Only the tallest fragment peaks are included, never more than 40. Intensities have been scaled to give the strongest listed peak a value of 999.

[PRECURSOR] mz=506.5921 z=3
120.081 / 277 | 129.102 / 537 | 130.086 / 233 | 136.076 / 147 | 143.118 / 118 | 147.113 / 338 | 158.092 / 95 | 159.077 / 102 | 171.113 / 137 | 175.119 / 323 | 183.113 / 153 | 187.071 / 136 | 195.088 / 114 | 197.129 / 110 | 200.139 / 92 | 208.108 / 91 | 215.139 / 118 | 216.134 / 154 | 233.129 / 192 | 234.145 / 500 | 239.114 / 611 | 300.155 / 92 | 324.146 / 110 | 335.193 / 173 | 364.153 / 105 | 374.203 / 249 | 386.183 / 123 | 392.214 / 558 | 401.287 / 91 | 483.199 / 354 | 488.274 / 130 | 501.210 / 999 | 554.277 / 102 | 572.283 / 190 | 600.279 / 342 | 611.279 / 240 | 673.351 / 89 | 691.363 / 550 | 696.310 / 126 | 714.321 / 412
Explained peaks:
mz,ion
147.11,y1 +K
234.15,y2 +S
335.19,y3 +T
392.21,y4 +G
691.36,y7 +GEI
239.11,b2 +HT
386.18,b3 +F
501.21,b4 +D
600.28,b5 +V
714.32,b6 +N
129.10,y1-H2O
130.09,y1-NH3
216.13,y2-H2O
374.20,y4-H2O
488.27,y5-NH3
673.35,y7-H2O
483.20,b4-H2O
696.31,b6-H2O
572.28,a5
143.12,internal LG-CO
159.08,internal GT
171.11,internal LG
187.07,internal GE
300.16,internal LGE
364.15,internal TFD
120.08,immonium F
Candidate: HTFDVNLGEIGTSK
Estimated confidence: confident
PTMs: none
Chemical formula: C66H104N18O23
Monoisotopic mass: 1516.7522 Da
Backbone bonds with an ion: 10 of 13
Protein: Flagellar hook protein FlgE (flgE, F7IUZ4)
Organism: Treponema denticola
Neutral mass: 1516.754 Da
Order not shown by the fragments: H1-T2, G8-I10

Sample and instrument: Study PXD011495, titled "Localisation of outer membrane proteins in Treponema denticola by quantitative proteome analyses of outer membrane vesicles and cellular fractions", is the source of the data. The sample analysed here came from Treponema denticola ATCC 35405. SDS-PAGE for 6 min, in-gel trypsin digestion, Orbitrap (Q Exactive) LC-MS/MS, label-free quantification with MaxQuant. Sample conditions: strain: ATCC 35405. Proteolysis: trypsin. Fragment spectra were generated by HCD and measured on Q Exactive.